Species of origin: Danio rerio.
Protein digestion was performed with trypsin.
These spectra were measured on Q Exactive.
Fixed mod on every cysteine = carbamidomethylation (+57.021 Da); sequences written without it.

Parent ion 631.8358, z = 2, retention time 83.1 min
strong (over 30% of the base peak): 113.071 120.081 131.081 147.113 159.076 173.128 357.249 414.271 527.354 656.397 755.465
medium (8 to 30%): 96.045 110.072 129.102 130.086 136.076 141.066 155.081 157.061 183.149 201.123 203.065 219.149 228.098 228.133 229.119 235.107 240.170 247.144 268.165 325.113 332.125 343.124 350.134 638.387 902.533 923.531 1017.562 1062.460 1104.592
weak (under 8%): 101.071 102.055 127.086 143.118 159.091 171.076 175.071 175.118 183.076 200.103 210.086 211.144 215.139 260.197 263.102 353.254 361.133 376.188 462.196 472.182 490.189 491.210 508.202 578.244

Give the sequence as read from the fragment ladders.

The precursor ion (m/z 631.8358, charge 2+) has a neutral mass of 1261.657 Da.

Starting from water plus a proton (19.018), the y series reads from the C-terminus:
y1 147.113: +128.095 = K
y2 260.197: +113.084 = L/I
y3 357.249: +97.052 = P
y4 414.271: +57.022 = G
y5 527.354: +113.083 = L/I
y6 656.397: +129.043 = E
y7 755.465: +99.068 = V
y8 902.533: +147.068 = F
y9 1017.562: +115.029 = D
y10 1104.592: +87.030 = S
Delta mass, final y ion to intact peptide (MH+): 158.07 = possibly A + S, or G + T

b ladder as read from the N-terminus, with a proton (1.007) as the base:
b2 159.076: +158.069 = possibly A + S, or G + T
b4 361.133: +202.057 = possibly D + S
b5 508.202: +147.069 = F

The steps fix <gap 158.069>SDFVELGPLK, where a mass stands for residues that they leave open. Any L could be I.

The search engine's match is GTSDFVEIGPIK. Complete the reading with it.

Gap 158.069 -> GT (158.069)
Peptide mass: 1261.655 Da (calculated).

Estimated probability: 99%
Annotated peaks: 102.055 -> immonium E, 120.081 -> immonium F, 127.086 -> int. GP-CO, 129.102 -> y1-H2O, 130.086 -> y1-NH3, 131.081 -> a2, 141.066 -> b2-H2O, 147.113 -> y1, 155.081 -> int. GP, 159.076 -> b2, 175.071 -> int. SD-CO, 183.149 -> int. PI-CO, 201.123 -> int. VE-CO, 203.065 -> int. SD, 211.144 -> int. PI, 219.149 -> int. FV-CO, 228.098 -> b3-H2O, 229.119 -> int. VE, 235.107 -> int. DF-CO, 247.144 -> int. FV, 260.197 -> y2, 263.102 -> int. DF, 268.165 -> int. IGP, 332.125 -> int. SDF-H2O, 343.124 -> b4-H2O, 350.134 -> int. SDF, 357.249 -> y3, 361.133 -> b4, 376.188 -> int. FVE, 414.271 -> y4, 490.189 -> b5-H2O, 491.210 -> int. DFVE, 508.202 -> b5, 527.354 -> y5, 638.387 -> y6-H2O, 656.397 -> y6, 755.465 -> y7, 902.533 -> y8, 1017.562 -> y9, 1104.592 -> y10